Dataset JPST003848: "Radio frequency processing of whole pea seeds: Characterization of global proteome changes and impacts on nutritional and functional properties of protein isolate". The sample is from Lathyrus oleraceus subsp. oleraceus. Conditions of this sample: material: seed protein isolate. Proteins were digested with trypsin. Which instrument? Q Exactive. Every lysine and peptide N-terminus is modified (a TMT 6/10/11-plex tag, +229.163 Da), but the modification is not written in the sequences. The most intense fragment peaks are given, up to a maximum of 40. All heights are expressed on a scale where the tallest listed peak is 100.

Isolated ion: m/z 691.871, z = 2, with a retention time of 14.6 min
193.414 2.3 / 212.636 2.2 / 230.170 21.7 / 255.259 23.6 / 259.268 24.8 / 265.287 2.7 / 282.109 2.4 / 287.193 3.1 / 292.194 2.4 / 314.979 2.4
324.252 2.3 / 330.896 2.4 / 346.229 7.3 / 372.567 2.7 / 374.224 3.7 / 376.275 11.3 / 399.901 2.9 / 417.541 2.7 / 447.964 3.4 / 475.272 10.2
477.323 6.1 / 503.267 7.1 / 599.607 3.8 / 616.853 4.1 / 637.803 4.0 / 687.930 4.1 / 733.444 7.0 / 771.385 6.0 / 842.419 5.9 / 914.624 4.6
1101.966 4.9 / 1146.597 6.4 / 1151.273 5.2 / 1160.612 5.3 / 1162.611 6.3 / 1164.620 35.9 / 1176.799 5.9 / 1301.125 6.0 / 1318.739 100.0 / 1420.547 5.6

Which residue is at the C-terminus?
Lysine, K.

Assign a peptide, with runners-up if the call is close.
- GSEM(ox)GQATK (prob. 99%)

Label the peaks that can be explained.
230.170 tag ion
287.193 b1
346.229 a2
374.224 b2
376.275 y1
475.272 a3
477.323 y2
503.267 b3
733.444 y5
771.385 b6-CH4SO
842.419 b7-CH4SO

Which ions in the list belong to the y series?
y1, y2 and y5.

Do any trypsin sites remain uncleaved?
The peptide contains none.

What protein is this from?
Uncharacterized protein (KIW84_077064, A0A9D4W108, Pisum sativum), residues 83 to 91.